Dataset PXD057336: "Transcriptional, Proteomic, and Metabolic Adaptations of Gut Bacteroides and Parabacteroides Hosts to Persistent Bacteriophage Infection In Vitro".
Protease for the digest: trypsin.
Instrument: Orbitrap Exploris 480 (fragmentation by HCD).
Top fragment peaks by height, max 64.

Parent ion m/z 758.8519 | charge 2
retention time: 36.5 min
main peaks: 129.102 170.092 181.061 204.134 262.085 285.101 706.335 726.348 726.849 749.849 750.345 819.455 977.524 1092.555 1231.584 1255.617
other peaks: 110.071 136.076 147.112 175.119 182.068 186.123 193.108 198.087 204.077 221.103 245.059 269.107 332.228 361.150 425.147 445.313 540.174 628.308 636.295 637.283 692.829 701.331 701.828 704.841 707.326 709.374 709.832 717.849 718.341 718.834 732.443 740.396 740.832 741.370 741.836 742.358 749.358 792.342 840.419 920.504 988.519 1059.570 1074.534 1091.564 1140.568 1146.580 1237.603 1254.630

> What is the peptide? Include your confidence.
NM[Oxidation]YN[Deamidated]GTSGTELKGK
Confidence: 99%
Competing matches: none close

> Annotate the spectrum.
y1+ +K (147.112); y2+ +G (204.134); y3+ +K (332.228); y4+ +L (445.313); y8+ (819.455); y9+ +T (920.504); y10+ +G (977.524); y11+ +N[Deamidated] (1092.555); y12+ +Y (1255.617); y12++ (628.308); y13++ +M[Oxidation] (701.828); b2+ +NM[Oxidation] (262.085); b3+ +Y (425.147); b4+ +N[Deamidated] (540.174); y1-H2O+ (129.102); y2-H2O+ (186.123); y11-H2O+ (1074.534); y12-H2O+ (1237.603); y13-H2O++ (692.829); b2-CH4SO+ (198.087); b2-NH3+ (245.059); b3-CH4SO+ (361.150); precursor-CH4SO++ (726.849); precursor-H2O++ (749.849); Imm-Y (136.076); precursor-H2O++ 13C (750.345)

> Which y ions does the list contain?
y1, y2, y3, y4, y8, y9, y10, y11, y12 and y13.